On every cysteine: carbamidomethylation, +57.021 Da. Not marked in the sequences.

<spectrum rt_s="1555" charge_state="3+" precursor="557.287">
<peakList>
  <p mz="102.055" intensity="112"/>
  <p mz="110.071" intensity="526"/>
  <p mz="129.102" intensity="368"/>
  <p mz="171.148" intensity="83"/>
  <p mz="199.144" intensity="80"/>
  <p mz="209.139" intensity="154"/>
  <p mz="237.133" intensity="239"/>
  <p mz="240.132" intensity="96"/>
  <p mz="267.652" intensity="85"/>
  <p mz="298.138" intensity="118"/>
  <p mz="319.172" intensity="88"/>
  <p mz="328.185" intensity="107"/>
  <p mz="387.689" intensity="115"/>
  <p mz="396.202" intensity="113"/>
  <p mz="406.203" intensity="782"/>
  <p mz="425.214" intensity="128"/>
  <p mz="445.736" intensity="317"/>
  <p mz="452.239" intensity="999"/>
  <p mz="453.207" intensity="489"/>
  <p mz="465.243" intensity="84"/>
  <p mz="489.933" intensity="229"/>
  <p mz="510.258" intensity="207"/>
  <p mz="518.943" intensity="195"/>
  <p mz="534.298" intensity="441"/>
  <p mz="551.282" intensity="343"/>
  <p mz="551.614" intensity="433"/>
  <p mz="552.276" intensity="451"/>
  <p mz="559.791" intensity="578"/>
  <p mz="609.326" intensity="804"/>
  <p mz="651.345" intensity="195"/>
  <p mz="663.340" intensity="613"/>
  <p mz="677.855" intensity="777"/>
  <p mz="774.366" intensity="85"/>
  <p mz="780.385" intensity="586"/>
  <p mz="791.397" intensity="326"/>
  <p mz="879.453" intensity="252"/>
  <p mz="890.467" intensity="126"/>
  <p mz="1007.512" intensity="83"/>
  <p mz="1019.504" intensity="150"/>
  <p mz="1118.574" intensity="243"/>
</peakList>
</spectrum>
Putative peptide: DSIHVVEVQEKSSGR
Conf.: confident
Other candidates: none close
Modified residues: none
Molecular formula: C69H116N22O26
Cleavages seen: 12 of 14
From protein: F-actin-capping protein subunit beta (CAPZB, P47756)
Protein positions: 149-163
Measured neutral mass: 1668.839 Da
Residues whose order the peaks leave open: S13-R15
Peak identities:
  452.239 y12^3
  609.326 y11^2
  406.203 y4
  677.855 y12^2
  663.340 y6
  780.385 b7
  559.791 y10^2
  110.071 immonium H
  453.207 b4
  552.276 b5
  534.298 y5
  551.614 precursor-NH3^3
  551.282 precursor-H2O^3
  791.397 y7
  445.736 y8^2
  879.453 b8
  1118.574 y10
  237.133 int(HV)
  489.933 y13^3
  510.258 y9^2
  518.943 y14^3
  651.345 b6
  209.139 int(HV-CO)
  1019.504 y9
  425.214 a4
  890.467 y8
  298.138 b3-H2O
  387.689 y7-NH3^2
  396.202 y7^2
  102.055 immonium E
  328.185 int(VVE)
  319.172 y3
  774.366 y7-NH3
  267.652 y5^2
  465.243 int(HVVE)
  171.148 int(VV-CO)
  1007.512 b9
  199.144 int(VV)

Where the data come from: Taxonomy: Homo sapiens. MS2 fragmentation method: HCD.